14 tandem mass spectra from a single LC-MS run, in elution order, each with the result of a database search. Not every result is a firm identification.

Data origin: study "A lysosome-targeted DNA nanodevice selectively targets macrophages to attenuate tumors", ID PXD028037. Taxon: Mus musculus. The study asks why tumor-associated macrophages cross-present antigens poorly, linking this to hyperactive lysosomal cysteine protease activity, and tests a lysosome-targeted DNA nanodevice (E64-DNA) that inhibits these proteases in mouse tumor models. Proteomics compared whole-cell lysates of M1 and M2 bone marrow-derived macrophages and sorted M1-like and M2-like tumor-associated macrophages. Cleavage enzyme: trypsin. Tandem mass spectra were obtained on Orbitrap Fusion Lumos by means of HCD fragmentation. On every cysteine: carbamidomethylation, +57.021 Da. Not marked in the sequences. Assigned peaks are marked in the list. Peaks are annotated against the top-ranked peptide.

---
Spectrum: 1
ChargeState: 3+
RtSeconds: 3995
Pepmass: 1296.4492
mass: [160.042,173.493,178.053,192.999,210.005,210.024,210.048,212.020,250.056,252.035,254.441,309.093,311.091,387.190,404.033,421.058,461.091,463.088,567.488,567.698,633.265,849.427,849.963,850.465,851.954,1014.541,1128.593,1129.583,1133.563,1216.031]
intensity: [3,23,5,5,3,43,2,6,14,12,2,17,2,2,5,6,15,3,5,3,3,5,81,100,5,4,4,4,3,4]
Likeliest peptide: none found
Precursor neutral mass: 3886.326 Da

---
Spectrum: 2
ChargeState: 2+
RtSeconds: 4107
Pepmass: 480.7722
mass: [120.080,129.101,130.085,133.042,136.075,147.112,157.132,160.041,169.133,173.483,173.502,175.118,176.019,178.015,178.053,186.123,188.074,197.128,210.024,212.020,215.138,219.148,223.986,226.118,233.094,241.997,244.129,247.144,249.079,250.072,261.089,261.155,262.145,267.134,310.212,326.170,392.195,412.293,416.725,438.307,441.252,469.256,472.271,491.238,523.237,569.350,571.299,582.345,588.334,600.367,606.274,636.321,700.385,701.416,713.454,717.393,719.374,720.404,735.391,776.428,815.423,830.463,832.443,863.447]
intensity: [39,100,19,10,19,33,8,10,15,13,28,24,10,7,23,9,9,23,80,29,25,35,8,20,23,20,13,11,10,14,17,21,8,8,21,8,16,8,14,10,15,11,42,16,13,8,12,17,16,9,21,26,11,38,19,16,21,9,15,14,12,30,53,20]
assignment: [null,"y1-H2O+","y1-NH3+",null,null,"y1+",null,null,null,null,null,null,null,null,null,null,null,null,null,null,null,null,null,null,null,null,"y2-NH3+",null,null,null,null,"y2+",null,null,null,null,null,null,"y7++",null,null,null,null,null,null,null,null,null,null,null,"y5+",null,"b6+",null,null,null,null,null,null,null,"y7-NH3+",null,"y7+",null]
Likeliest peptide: KLLEDTNK
Posterior probability: 0.55
Precursor neutral mass: 959.530 Da

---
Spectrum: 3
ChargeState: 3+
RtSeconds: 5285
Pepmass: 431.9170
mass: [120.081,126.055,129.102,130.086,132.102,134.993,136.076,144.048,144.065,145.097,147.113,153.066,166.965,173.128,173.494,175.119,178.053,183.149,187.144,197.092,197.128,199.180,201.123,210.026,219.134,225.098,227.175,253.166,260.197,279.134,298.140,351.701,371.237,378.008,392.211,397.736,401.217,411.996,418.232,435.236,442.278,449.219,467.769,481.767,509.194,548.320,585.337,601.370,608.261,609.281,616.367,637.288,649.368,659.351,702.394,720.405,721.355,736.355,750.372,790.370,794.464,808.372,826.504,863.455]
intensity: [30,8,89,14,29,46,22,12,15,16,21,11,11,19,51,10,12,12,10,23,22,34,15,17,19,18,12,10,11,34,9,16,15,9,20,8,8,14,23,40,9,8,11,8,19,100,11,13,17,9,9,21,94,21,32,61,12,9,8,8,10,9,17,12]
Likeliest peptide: unidentified
Precursor neutral mass: 1292.729 Da

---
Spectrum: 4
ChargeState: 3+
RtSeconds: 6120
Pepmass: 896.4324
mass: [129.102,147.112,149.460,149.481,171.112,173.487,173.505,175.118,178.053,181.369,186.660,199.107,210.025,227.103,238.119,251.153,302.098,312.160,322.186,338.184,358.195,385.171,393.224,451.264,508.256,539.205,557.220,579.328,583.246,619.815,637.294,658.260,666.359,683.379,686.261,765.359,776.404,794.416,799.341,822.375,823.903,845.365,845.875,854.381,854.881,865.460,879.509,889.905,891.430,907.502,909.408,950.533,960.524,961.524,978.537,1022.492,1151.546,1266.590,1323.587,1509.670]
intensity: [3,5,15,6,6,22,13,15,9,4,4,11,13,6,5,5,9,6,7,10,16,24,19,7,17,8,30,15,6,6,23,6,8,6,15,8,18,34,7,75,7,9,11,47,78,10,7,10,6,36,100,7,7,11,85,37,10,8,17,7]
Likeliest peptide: no confident match
Precursor neutral mass: 2686.275 Da
Seems to contain ions of: LSHLGASQLAPTGEGDELSGQEDAFR/3 at m/z 895.76, with y1+ 175.118, y2+ 322.186, b3+ 338.184, y3+ 393.224, b4+ 451.264, b6+ 579.328, y5+ 637.294, b7+ 666.359, b8+ 794.416, y7+ 822.375, b9+ 907.502, y8+ 909.408, b10+ 978.537, y9+ 1022.492, y12+ 1323.587

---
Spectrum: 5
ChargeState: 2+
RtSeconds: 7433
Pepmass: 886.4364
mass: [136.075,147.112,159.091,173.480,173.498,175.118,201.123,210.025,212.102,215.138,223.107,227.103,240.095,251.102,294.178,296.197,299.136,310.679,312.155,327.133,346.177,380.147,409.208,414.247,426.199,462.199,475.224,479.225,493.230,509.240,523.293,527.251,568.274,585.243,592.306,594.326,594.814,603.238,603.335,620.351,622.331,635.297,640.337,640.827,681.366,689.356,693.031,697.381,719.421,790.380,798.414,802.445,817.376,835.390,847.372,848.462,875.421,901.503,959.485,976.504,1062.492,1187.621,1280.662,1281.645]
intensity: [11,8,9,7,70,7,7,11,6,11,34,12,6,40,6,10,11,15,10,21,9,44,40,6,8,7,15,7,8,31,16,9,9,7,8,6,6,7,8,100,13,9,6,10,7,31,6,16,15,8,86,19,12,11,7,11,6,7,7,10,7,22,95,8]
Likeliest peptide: no reliable match
Precursor neutral mass: 1770.858 Da

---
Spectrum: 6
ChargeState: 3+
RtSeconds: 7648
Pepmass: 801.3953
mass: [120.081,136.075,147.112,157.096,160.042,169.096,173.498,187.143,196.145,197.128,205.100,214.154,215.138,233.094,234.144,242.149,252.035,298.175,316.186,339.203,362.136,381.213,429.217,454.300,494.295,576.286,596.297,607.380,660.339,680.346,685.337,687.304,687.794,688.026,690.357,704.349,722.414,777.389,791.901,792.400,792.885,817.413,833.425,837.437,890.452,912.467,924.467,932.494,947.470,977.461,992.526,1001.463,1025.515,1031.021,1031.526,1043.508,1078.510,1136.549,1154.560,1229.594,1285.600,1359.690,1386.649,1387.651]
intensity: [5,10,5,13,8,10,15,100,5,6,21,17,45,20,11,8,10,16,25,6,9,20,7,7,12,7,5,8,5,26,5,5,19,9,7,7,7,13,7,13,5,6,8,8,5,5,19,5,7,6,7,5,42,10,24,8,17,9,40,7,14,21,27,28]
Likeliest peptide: no peptide assigned
Precursor neutral mass: 2401.164 Da

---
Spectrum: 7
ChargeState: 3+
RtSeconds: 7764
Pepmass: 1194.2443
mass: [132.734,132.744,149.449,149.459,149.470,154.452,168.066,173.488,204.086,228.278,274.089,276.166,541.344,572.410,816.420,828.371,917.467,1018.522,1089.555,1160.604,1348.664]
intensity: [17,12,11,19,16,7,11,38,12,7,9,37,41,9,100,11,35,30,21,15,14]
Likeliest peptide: no confident match
Precursor neutral mass: 3579.711 Da

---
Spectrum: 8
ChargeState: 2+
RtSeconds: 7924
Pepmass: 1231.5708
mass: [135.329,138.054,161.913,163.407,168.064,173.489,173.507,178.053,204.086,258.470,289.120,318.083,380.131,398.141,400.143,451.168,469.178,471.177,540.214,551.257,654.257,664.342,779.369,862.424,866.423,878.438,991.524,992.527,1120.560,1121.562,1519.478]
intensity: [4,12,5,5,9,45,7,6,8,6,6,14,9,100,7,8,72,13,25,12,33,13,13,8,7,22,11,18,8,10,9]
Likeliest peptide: none found
Precursor neutral mass: 2461.127 Da

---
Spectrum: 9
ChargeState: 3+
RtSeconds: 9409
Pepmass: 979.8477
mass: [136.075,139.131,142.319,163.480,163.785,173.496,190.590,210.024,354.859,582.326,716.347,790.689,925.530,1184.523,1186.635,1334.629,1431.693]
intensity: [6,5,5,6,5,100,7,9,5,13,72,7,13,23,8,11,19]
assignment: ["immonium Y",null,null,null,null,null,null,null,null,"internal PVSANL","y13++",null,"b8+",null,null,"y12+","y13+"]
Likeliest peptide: VITLEQQLPVSANLPPGYLNVNDAESR
Posterior probability: 0.60
Precursor neutral mass: 2936.521 Da

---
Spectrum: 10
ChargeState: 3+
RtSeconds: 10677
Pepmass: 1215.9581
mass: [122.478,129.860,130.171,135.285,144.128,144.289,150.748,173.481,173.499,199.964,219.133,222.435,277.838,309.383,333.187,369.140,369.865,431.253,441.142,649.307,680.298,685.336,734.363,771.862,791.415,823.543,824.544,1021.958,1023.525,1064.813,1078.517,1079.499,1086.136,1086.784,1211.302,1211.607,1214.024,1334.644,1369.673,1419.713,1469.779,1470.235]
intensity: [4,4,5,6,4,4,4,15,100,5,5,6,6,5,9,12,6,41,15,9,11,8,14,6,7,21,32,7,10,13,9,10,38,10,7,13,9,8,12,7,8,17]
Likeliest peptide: unknown
Precursor neutral mass: 3644.852 Da

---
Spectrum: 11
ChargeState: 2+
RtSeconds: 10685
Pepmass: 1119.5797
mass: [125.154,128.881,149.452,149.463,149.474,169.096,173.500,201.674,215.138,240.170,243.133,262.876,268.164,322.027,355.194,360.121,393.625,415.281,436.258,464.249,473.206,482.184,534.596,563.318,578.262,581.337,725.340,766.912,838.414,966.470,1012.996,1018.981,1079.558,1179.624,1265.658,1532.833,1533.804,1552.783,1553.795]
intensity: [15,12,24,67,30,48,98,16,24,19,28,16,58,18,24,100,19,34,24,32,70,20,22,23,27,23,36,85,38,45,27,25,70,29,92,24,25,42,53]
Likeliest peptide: no reliable match
Precursor neutral mass: 2237.145 Da

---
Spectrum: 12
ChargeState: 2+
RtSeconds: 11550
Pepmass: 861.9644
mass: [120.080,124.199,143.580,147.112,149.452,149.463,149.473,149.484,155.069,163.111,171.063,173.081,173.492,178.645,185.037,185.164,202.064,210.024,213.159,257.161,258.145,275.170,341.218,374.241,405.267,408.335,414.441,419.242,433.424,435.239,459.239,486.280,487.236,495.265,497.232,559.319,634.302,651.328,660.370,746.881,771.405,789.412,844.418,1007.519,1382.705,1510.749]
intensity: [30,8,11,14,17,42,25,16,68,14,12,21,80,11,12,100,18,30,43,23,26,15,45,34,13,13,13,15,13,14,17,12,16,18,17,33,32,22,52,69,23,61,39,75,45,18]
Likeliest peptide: unidentified
Precursor neutral mass: 1721.914 Da

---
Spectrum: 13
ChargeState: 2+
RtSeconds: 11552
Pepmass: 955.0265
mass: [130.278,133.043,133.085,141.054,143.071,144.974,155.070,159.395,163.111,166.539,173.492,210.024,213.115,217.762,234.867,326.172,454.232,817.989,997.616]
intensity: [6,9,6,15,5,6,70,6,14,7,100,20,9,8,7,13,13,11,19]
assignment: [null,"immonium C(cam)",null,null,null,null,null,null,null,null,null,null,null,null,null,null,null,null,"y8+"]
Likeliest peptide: RPRNMCPILKIHM[+15.9949]VK
Posterior probability: 0.35
Other contenders: RPRNM[+15.9949]CPILKIHMVK (0.20)
The doubt is over which residue is modified.
Precursor neutral mass: 1908.038 Da

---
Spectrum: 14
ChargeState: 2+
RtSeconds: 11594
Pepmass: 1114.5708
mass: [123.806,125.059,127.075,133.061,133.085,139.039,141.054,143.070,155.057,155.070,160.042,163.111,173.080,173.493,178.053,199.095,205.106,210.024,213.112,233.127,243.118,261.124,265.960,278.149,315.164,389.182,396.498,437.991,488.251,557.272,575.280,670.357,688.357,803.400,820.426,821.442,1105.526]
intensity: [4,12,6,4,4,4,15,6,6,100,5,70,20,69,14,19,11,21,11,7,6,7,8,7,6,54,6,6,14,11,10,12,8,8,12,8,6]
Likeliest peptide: unassigned
Precursor neutral mass: 2227.127 Da